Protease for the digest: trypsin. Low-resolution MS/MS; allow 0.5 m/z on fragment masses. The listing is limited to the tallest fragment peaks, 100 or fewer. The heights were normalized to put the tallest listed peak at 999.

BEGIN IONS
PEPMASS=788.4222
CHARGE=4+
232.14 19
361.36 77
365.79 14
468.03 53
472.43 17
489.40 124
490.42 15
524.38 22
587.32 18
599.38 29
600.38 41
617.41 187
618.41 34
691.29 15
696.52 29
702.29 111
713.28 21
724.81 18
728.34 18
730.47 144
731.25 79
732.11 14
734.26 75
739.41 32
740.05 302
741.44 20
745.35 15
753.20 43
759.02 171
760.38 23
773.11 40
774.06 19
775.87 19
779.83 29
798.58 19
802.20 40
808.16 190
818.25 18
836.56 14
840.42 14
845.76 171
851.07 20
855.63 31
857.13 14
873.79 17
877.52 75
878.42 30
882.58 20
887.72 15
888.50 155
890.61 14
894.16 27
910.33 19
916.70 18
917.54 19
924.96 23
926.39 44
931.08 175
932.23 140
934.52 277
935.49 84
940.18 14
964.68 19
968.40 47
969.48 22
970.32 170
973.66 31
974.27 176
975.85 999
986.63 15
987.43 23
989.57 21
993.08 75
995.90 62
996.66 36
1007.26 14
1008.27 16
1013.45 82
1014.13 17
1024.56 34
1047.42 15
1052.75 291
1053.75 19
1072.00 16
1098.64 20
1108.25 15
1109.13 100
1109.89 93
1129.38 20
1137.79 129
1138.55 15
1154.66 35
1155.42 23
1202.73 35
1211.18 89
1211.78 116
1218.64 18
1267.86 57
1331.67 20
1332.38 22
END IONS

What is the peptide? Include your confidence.
ILMNDIDLAHISKPVLSENIGFLQQEGR - 99%

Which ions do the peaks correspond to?
* 361.36 = y3+
* 489.40 = y4+
* 490.42 = y4+ M+1
* 524.38 = y9++
* 599.38 = y5-H2O+
* 600.38 = y5-NH3+
* 617.41 = y5+
* 618.41 = y5+ M+1
* 702.29 = b19+++
* 730.47 = y6+
* 740.05 = b20+++
* 759.02 = b21+++
* 808.16 = b22+++
* 845.76 = b23+++
* 877.52 = y7+
* 878.42 = y7+ M+1
* 931.08 = b17++ or b25+++
* 934.52 = y8+
* 935.49 = y8+ M+1
* 974.27 = b26+++
* 975.85 = y26+++
* 1013.45 = y27+++
* 1052.75 = b19++
* 1109.13 = b20++
* 1137.79 = b21++
* 1211.18 = b22++
* 1267.86 = b23++

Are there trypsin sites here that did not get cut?
No missed sites.

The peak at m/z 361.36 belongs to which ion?
The signal at m/z 361.36 is annotated y3+: the last 3 residues (EGR), charge 1+.

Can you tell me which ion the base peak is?
Identity of m/z 975.85: y26+++ - the last 26 residues (MNDIDLAHISKPVLSENIGFLQQEGR), charge 3+.